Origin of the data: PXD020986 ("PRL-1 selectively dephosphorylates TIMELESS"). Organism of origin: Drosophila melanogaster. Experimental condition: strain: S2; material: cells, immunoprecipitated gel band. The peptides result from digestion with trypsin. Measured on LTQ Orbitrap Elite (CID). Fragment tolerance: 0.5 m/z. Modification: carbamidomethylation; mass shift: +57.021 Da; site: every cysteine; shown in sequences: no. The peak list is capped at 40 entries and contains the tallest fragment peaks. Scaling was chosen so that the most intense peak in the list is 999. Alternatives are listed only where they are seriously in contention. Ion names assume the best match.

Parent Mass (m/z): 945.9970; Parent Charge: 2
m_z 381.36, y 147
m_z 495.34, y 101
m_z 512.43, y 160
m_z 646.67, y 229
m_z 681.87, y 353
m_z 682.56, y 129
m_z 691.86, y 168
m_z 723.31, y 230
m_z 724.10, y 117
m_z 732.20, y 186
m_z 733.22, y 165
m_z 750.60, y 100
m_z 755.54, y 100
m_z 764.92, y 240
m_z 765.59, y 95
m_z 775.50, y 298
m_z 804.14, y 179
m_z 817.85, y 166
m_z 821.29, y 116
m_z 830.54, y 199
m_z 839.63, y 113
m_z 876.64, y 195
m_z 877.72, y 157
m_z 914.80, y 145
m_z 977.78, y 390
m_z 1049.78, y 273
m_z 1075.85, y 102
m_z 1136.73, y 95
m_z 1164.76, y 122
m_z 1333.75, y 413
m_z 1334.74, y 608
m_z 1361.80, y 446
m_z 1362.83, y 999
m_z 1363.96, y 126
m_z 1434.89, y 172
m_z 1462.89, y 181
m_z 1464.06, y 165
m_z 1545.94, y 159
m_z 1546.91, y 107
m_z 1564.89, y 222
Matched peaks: 512.43 (b5-18); 646.67 (y6); 732.20 (y14^2+); 775.50 (y7); 876.64 (y8); 977.78 (y9); 1361.80 (y13); 1462.89 (y14); 1464.06 (y14 isotope); 1545.94 (y15-18)
Call: TLLTTPTS[Formyl]ATTESGIEIK
Assignment confidence: 0.15
Lower-ranked matches: TLLTTPT[Formyl]SATTESGIEIK (0.10)
The peaks do not settle the modification site.